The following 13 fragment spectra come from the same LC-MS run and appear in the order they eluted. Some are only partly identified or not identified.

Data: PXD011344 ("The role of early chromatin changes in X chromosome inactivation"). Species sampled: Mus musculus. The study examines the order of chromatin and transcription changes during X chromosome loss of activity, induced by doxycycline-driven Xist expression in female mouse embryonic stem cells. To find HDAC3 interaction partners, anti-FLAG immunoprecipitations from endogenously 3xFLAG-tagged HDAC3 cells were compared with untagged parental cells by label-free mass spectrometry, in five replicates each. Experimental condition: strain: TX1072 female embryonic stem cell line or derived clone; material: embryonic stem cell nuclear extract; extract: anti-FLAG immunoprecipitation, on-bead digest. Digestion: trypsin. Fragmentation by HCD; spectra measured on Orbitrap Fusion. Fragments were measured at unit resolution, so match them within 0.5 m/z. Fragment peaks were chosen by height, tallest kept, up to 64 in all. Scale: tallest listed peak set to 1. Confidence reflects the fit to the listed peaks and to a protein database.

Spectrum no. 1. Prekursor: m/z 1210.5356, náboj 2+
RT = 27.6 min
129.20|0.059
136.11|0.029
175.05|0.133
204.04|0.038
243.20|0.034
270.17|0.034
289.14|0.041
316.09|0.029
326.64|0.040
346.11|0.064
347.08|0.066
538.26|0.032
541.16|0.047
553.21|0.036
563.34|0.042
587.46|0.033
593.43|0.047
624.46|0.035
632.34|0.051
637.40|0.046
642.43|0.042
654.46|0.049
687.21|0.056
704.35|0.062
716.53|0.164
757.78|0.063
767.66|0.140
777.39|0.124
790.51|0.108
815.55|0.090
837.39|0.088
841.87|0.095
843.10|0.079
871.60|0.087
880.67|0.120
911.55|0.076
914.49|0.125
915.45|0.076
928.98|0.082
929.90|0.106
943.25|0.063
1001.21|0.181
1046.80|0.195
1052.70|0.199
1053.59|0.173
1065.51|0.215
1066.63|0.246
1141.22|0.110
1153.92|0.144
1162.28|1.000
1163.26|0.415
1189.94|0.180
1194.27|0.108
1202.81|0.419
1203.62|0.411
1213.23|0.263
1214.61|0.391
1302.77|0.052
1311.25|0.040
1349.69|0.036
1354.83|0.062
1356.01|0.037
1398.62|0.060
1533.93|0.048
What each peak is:
- y1 +R, 175.05
- y3 +GG, 289.14
- y4 +G, 346.11
- y7 +NGH, 654.46
- y10 +SVA, 911.55
- y12 +PG, 1065.51
- y24(2+), 1153.92
- b5, 563.34
- b22(2+), 1066.63
- y7-NH3, 637.40
- y20-H3PO4(2+), 880.67
- b6-H2O, 632.34
- b7-NH3, 704.35
- b8-H2O, 790.51
- b14-H3PO4, 1354.83
- Y immonium, 136.11
- b14-H3PO4 13C, 1356.01
Assignment: IAYQSSASPPDS[Phospho]APGSVANGHGGGR
Confidence: 60%
Also possible: IAYQSSAS[Phospho]PPDSAPGSVANGHGGGR (confidence 20%)
The site of the modification is ambiguous.

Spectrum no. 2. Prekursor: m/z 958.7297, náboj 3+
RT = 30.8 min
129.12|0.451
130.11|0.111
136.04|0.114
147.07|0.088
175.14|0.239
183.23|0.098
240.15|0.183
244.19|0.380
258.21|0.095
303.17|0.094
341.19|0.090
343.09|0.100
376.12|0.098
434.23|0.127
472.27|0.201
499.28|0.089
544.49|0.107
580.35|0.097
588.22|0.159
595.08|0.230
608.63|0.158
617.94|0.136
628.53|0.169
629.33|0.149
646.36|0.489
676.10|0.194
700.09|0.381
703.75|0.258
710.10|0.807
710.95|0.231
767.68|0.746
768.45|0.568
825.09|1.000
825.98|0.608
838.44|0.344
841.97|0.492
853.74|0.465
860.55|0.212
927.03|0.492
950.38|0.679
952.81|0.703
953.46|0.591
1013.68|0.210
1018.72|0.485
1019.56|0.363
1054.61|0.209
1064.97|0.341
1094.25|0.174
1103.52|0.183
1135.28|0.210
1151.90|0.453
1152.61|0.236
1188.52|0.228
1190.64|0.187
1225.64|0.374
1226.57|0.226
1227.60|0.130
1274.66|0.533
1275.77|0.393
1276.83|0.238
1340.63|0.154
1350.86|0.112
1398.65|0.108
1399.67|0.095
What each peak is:
- y1 +R, 175.14
- y8, 838.44
- y9 +D, 953.46
- y12 +ANS, 1225.64
- y13 +D, 1340.63
- y21(2+), 1135.28
- b4(2+), 303.17
- b11(2+), 710.10
- b12(2+) +D, 767.68
- b13(2+) +D, 825.09
- b14(2+) +A, 860.55
- b17(2+) +NSD, 1018.72
- a1, 129.12
- b21(2+) or y22-H2O(2+), 1190.64
- prec-H2O(3+), 952.81
- Y immonium, 136.04
- y12 13C, 1226.57
Assignment: RRYEPYGMYSDDDANSDASSVCSER at M+1
Confidence: 90%
Also possible: none found

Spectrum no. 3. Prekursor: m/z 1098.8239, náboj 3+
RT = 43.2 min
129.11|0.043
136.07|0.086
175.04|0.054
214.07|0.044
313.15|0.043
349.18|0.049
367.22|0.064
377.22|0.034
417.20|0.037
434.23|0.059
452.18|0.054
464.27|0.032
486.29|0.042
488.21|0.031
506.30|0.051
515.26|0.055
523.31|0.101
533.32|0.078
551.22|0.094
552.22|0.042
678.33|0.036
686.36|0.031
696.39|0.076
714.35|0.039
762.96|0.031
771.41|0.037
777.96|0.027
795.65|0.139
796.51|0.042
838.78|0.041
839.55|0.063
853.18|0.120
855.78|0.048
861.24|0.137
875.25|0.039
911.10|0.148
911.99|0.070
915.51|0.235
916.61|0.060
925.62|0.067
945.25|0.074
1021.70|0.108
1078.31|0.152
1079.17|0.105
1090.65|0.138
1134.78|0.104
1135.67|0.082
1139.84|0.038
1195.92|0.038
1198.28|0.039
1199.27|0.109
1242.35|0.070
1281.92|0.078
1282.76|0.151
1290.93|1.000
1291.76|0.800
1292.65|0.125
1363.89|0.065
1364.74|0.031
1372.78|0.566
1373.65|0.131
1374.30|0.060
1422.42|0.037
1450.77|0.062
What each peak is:
- y3 +SSR, 349.18
- y4 +H, 486.29
- y6 +RE, 771.41
- y13(2+), 795.65
- y16(2+) +GSS, 911.10
- y19(2+) +N[Deamidated]GY, 1078.31
- y20(2+) +L, 1134.78
- y21(2+) +Q, 1199.27
- y23(2+) +PS, 1290.93
- y23(3+), 861.24
- y24(2+) +Y, 1372.78
- y24(3+), 915.51
- y25(2+) +V, 1422.42
- y26(2+) +G, 1450.77
- b5, 452.18
- b6 +V, 551.22
- b7 +Y, 714.35
- b17(2+), 853.18
- b3-H2O, 214.07
- b5-H2O, 434.23
- b6-H2O, 533.32
- b7-H2O, 696.39
- a6, 523.31
- a7, 686.36
- Y immonium, 136.07
- b6 13C, 552.22
Assignment: SSGYGVYPSQLN[Deamidated]GYGSSPPYSQMDREHSSR
Confidence: 25%
Also possible: SSGYGVYPSQLNGYGSSPPYSQ[Deamidated]MDREHSSR (confidence 25%)
The site of the modification is ambiguous.

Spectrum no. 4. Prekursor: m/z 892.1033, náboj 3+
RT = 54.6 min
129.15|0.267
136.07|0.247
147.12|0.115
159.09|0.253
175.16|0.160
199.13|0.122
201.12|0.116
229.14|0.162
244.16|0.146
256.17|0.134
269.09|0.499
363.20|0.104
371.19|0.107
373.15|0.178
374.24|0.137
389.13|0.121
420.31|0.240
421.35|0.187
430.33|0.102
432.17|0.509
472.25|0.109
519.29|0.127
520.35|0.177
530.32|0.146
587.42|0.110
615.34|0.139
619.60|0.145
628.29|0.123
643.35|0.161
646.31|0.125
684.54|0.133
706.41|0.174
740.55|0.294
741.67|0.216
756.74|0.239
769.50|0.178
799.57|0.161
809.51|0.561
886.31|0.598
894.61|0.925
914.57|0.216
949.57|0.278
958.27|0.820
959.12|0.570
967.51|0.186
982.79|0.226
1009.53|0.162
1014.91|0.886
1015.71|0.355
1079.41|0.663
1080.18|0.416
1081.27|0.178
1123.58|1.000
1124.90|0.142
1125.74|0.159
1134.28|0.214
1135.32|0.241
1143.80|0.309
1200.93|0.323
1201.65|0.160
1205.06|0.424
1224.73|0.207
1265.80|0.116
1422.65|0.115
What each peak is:
- y1 +R, 175.16
- y4(2+) +NFT, 269.09
- y6 +VY, 799.57
- y8 +PA, 967.51
- y11(2+) +ERN[Deamidated], 684.54
- y13(2+) +HL, 809.51
- y15(2+) +GL, 894.61
- y16(2+) +Q, 958.27
- y17(2+) +L, 1014.91
- y18(2+) +E, 1079.41
- y19(2+) +Q, 1143.80
- y20(2+) +D, 1200.93
- y21(2+) +E, 1265.80
- b4, 389.13
- b6 +QE, 646.31
- y4-H2O, 519.29
- b3-H2O, 256.17
- b4-H2O, 371.19
- b6-H2O, 628.29
- y8-H2O or y16-H2O(2+), 949.57
- prec-H2O(3+), 886.31
- Y immonium, 136.07
Assignment: GSEDQELQGLHLERN[Deamidated]PAVYNFTR
Confidence: 85%
Also possible: none found

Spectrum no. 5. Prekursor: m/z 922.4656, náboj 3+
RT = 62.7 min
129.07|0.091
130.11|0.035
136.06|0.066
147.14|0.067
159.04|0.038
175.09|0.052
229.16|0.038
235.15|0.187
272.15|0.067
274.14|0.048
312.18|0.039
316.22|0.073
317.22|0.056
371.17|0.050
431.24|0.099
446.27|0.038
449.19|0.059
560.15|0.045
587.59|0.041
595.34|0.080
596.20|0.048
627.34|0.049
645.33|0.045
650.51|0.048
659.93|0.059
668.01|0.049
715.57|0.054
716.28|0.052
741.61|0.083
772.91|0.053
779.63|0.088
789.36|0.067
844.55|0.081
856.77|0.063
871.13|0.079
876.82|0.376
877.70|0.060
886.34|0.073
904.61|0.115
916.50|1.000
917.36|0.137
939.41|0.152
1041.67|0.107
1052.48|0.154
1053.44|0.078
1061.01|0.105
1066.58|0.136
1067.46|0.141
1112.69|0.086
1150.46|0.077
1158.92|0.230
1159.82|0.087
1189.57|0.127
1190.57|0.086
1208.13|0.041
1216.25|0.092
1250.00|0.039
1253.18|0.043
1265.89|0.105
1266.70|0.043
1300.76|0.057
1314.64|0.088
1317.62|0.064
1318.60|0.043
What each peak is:
- y1 +K, 147.14
- y4 +EGI, 446.27
- y8, 939.41
- y9 +L, 1052.48
- y10 +H, 1189.57
- y10(2+), 595.34
- y12(2+) +LQ[Deamidated], 716.28
- y16(2+), 904.61
- y19(2+) +KAN, 1061.01
- y21(2+) +PV, 1158.92
- y24(2+) +PVD, 1314.64
- y24(3+), 876.82
- b2 +HP, 235.15
- b4 +VD, 449.19
- b6 +PV, 645.33
- b8 +KA, 844.55
- b13(2+), 668.01
- y1-H2O, 129.07
- b3-H2O, 316.22
- b4-H2O, 431.24
- b6-H2O, 627.34
- b13-NH3, 1317.62
- b22-H2O(2+), 1216.25
- prec-H2O(3+), 916.50
- Y immonium, 136.06
- y9 13C, 1053.44
- y10 13C, 1190.57
Assignment: HPVDPVKANAAAYLQ[Deamidated]HLCFENEGIK
Confidence: 70%
Also possible: HPVDPVKANAAAYLQHLCFENEGIK at M+1 (confidence 25%)
Deamidation and a 13C precursor both add about 1 Da.

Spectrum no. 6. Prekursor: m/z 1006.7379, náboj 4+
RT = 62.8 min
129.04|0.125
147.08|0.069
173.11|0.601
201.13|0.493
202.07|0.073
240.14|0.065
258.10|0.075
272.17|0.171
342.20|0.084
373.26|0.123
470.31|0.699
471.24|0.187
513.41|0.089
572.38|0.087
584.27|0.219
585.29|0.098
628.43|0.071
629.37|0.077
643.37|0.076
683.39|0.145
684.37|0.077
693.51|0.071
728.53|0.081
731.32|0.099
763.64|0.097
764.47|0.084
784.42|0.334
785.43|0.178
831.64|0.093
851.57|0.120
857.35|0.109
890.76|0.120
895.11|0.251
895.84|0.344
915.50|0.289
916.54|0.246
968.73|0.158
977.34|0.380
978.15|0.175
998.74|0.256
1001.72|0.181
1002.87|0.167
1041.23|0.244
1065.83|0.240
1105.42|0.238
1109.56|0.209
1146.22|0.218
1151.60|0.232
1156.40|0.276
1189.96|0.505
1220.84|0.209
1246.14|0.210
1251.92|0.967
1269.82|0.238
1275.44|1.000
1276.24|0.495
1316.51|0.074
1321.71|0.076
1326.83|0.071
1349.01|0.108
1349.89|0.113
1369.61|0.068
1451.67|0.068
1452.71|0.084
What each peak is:
- y1 +K, 147.08
- y3 +PE, 373.26
- y4 +P, 470.31
- y5 +N, 584.27
- y6 +V, 683.39
- y6(2+), 342.20
- y7 +T, 784.42
- y8 +M, 915.50
- y17(2+), 977.34
- y18(2+) +Q, 1041.23
- y19(2+) +Q, 1105.42
- y23(2+), 1349.01
- y27(3+), 1065.83
- y29(3+) +QE, 1151.60
- y30(3+) +D, 1189.96
- b2 +SL, 201.13
- b3 +A, 272.17
- b6 +GQD, 572.38
- b15(2+), 857.35
- y1-H2O, 129.04
- y2-H2O, 258.10
- a2, 173.11
- y4 13C, 471.24
- y5 13C, 585.29
- y6 13C, 684.37
- y7 13C, 785.43
Assignment: SLAGQDQEEQKLEQETQQPLRAVEDEQMTVNPPEK at M+1
Confidence: 60%
Also possible: SLAGQDQEEQKLEQETQQPLRAVEDEQ[Deamidated]MTVNPPEK (confidence 10%); SLAGQDQEEQKLEQETQ[Deamidated]QPLRAVEDEQMTVNPPEK (confidence 10%); SLAGQDQEEQKLEQETQQ[Deamidated]PLRAVEDEQMTVNPPEK (confidence 5%)

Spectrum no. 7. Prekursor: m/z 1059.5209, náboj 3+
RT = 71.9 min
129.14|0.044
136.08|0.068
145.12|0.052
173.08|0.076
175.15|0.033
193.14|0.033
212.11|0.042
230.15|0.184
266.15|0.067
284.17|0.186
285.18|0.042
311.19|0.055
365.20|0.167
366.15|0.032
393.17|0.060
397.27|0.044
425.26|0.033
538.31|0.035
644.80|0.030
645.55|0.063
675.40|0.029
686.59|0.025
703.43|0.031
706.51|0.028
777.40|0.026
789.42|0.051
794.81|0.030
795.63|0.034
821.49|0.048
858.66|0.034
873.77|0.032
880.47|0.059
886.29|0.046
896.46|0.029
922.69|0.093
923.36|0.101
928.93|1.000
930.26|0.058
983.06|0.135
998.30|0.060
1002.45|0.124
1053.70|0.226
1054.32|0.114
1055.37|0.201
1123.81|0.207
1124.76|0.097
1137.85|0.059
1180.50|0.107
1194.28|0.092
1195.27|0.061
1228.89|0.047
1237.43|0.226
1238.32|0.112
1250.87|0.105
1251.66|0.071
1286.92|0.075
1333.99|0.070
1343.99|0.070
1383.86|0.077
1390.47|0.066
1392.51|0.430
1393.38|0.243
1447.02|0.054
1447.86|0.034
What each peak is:
- y2 +HK, 284.17
- y3 +I, 397.27
- y17(2+), 998.30
- y18(2+) +N[Deamidated], 1055.37
- y20(2+) +IH, 1180.50
- y21(2+) +N, 1237.43
- y24(2+) +PNV, 1392.51
- y24(3+), 928.93
- y26(3+) +GY, 1002.45
- b2 +TA, 173.08
- b3 +G, 230.15
- b4 +Y, 393.17
- b7 +PNV, 703.43
- y1-H2O, 129.14
- y2-H2O, 266.15
- b3-H2O, 212.11
- a2, 145.12
- a4, 365.20
- a8, 789.42
- b20-H2O(2+) or y19(2+), 1123.81
- prec-H2O(3+), 1053.70
- Y immonium, 136.08
Assignment: TAGYPNVNIHN[Deamidated]FTTSWRDGMAFNALIHK
Confidence: 60%
Also possible: TAGYPNVNIHNFTTSWRDGMAFN[Deamidated]ALIHK (confidence 20%)
The site of the modification is ambiguous.

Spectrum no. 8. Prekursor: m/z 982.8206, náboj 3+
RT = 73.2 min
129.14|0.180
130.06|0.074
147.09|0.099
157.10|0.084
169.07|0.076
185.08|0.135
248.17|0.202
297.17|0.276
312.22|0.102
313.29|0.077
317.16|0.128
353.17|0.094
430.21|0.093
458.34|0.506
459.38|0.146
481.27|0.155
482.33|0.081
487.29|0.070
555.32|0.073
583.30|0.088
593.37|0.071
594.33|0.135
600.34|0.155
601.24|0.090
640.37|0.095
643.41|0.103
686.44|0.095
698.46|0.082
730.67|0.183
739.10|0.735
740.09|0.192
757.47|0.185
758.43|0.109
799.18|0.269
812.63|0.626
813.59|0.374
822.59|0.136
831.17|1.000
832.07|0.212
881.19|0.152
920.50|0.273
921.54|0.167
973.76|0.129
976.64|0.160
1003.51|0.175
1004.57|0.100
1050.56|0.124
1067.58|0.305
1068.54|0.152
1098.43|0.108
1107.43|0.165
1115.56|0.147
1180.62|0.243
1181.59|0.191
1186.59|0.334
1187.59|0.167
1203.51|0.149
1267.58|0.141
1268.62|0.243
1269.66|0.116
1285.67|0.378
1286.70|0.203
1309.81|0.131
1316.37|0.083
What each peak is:
- y1 +K, 147.09
- y2 +T, 248.17
- y4 +PI, 458.34
- y6 +GQ, 643.41
- y7 +N, 757.47
- y8 +Y, 920.50
- y9 +M[Oxidation], 1067.58
- y10 +I, 1180.62
- y13(2+) +PAQ, 739.10
- y15(2+) +PS, 831.17
- y18(2+) +DAV, 973.76
- b3 +MGQ, 317.16
- b4 +L, 430.21
- b5 +G, 487.29
- b6 +L, 600.34
- b11, 1115.56
- b12 +A, 1186.59
- b13 +V, 1285.67
- y1-H2O, 129.14
- y9-NH3, 1050.56
- b6-NH3, 583.30
- b7-NH3, 640.37
- b13-H2O, 1267.58
- b13-NH3, 1268.62
- prec-H2O(3+), 976.64
- y4 13C, 459.38
- y7 13C, 758.43
- y8 13C, 921.54
- y9 13C, 1068.54
- y10 13C, 1181.59
- b12 13C, 1187.59
- b13-NH3 13C, 1269.66
- b13 13C, 1286.70
Assignment: MGQLGLGNQTDAVPSPAQIM[Oxidation]YNGQPITK at M+1
Confidence: 50%
Also possible: MGQLGLGNQTDAVPSPAQIM[Oxidation]YN[Deamidated]GQPITK (confidence 25%); MGQLGLGNQTDAVPSPAQ[Deamidated]IM[Oxidation]YNGQPITK (confidence 5%)

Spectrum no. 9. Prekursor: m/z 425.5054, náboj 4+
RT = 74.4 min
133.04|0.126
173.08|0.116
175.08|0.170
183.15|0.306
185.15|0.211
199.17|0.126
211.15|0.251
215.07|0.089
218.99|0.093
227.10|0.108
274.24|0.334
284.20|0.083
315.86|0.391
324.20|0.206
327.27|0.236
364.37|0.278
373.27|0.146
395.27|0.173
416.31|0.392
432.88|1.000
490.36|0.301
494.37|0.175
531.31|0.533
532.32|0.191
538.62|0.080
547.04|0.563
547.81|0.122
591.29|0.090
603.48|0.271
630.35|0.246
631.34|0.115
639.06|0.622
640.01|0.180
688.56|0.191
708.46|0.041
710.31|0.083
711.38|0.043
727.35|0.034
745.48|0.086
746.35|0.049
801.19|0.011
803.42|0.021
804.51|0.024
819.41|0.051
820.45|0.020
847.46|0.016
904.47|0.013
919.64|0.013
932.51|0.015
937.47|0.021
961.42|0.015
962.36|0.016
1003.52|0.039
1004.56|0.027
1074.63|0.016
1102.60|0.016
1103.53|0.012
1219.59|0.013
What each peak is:
- y1 +R, 175.08
- y2 +V, 274.24
- y5 +RAE, 630.35
- y5(2+), 315.86
- y6 +P, 727.35
- y6(2+), 364.37
- y7(2+) +H, 432.88
- y8(2+) +D, 490.36
- y8(3+), 327.27
- y9(2+) +L, 547.04
- y10(2+) +L, 603.48
- y11(2+) +A, 639.06
- y12(2+) +V, 688.56
- b2 +PL, 211.15
- b3 +L, 324.20
- b5 +VA, 494.37
- y6-NH3, 710.31
- a2, 183.15
- a4, 395.27
- y5 13C, 631.34
- y6-NH3 13C, 711.38
Assignment: PLLVALLDHPRAEVR
Confidence: 99%
Also possible: none found
Specificity: one end was not made by the enzyme

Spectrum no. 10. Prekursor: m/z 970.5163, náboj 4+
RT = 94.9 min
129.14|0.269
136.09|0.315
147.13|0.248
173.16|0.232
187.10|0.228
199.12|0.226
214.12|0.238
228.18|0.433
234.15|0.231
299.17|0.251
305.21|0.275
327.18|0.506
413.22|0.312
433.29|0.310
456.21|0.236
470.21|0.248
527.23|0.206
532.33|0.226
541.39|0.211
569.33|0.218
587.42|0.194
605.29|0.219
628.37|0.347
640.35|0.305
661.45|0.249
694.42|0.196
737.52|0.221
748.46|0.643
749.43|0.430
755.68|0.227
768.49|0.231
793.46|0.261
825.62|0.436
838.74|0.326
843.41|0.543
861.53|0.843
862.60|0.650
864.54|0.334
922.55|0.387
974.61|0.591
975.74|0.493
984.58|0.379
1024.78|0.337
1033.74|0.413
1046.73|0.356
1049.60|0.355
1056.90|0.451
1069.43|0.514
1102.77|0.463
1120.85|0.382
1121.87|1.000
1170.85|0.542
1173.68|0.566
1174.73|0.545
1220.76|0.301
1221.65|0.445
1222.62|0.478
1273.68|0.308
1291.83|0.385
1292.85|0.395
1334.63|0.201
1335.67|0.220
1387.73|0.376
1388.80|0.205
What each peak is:
- y1 +K, 147.13
- y2 +S, 234.15
- y3 +A, 305.21
- y4 +Q, 433.29
- y5 +V, 532.33
- y6 +E, 661.45
- y7 +S, 748.46
- y8 +L, 861.53
- y9 +L, 974.61
- y10 +Q, 1102.77
- y11 +A, 1173.68
- y11(2+), 587.42
- y13 +DV, 1387.73
- y13(2+), 694.42
- b2 +VQ, 228.18
- b13, 1273.68
- b22(2+), 1033.74
- b23(2+) +A, 1069.43
- y1-H2O, 129.14
- b5-H2O, 527.23
- b6-H2O, 640.35
- b22-H2O(2+), 1024.78
Assignment: VQSETIATAGSEVPKAPAASAVAGPTVDVAQLLSEVQASK at M+1
Confidence: 90%
Also possible: none found

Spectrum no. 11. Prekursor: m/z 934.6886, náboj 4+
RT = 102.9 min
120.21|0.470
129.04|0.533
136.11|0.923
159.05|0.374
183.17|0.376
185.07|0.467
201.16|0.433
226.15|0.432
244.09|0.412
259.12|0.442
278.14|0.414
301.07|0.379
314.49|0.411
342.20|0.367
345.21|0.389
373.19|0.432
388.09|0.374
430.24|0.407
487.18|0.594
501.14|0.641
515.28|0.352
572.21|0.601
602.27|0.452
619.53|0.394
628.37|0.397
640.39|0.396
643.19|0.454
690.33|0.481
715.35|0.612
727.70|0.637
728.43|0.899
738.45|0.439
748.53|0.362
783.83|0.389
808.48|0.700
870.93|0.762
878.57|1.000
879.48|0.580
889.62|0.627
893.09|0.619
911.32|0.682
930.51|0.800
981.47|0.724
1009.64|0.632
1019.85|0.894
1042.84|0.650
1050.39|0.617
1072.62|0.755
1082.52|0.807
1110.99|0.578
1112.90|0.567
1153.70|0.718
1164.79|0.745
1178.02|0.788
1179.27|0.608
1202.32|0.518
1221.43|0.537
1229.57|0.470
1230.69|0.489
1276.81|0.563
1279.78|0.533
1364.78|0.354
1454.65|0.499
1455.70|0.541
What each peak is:
- y5, 487.18
- y6 +D, 602.27
- y7 +L, 715.35
- y9 +CY, 981.47
- y10 +T, 1082.52
- y11 +F, 1229.57
- y14 +PGA, 1454.65
- y20(2+), 1042.84
- y23(2+) +YNV, 1230.69
- b6, 690.33
- b2-H2O, 259.12
- F immonium, 120.21
- Y immonium, 136.11
- y14 13C, 1455.70
Assignment: IYEGQVEVNGGEYNVESIDGQPGAFTCYLDAGLAR at M+1
Confidence: 80%
Also possible: IYEGQVEVN[Deamidated]GGEYNVESIDGQPGAFTCYLDAGLAR (confidence 5%)
Deamidation and a 13C precursor both add about 1 Da.

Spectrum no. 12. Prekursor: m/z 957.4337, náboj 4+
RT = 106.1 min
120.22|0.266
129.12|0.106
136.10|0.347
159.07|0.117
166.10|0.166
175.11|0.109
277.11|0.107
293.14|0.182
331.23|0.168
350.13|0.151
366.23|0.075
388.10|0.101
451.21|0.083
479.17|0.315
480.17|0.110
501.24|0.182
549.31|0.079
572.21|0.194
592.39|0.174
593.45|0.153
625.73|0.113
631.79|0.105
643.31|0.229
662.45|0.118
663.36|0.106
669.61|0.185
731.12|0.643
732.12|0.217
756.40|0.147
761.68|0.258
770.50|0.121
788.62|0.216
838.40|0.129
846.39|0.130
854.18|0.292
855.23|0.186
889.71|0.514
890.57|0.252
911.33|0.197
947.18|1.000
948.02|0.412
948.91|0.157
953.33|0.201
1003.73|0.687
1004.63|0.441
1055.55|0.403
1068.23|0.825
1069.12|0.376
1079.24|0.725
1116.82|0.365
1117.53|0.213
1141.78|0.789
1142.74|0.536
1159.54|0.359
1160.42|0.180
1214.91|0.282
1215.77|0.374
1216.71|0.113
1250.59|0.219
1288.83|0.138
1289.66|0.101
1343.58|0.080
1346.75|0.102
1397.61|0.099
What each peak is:
- y1 +R, 175.11
- y2 +R, 331.23
- y2(2+), 166.10
- y4 +CD, 549.31
- y11(2+), 662.45
- y12(2+) +H, 731.12
- y13(2+) +D, 788.62
- y14(2+) +M, 854.18
- y15(2+) +A, 889.71
- y16(2+) +D, 947.18
- y16(3+), 631.79
- y17(2+) +L, 1003.73
- y17(3+), 669.61
- y18(2+) +E, 1068.23
- y19(2+) +F, 1141.78
- y19(3+), 761.68
- y20(2+) +F, 1214.91
- y21(2+) +F, 1288.83
- y27(3+), 1079.24
- y28(3+) +I, 1116.82
- y29(3+) +E, 1159.54
- b3 +ADY, 350.13
- b4 +E, 479.17
- b5 +I, 592.39
- b11, 1250.59
- b12 +F, 1397.61
- b14(2+) +FF, 846.39
- a2, 159.07
- a4, 451.21
- b11(2+) or y16-H2O(3+), 625.73
- F immonium, 120.22
- Y immonium, 136.10
- b4 13C, 480.17
Assignment: ADYEIASKEQDFFFELDAMDHLQSFIADCDRR at M+1
Confidence: 80%
Also possible: ADYEIASKEQDFFFELDAMDHLQ[Deamidated]SFIADCDRR (confidence 5%)
Deamidation and a 13C precursor both add about 1 Da.

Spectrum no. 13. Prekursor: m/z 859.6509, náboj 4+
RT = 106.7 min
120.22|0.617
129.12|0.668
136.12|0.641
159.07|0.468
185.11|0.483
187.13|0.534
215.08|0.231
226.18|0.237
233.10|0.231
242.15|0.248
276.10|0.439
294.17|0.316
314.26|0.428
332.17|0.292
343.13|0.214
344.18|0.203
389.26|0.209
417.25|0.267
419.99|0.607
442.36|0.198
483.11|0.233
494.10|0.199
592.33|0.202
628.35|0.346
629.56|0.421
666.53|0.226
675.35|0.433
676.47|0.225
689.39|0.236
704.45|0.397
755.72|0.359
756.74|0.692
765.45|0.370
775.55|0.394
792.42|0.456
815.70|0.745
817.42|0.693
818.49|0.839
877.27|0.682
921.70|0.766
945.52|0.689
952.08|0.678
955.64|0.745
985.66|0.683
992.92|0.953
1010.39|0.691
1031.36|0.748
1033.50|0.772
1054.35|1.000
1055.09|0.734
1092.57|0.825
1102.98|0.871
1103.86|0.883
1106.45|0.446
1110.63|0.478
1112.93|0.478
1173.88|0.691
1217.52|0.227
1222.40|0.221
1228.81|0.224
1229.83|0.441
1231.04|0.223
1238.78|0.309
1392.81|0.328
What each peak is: nothing assigned
Assignment: unassigned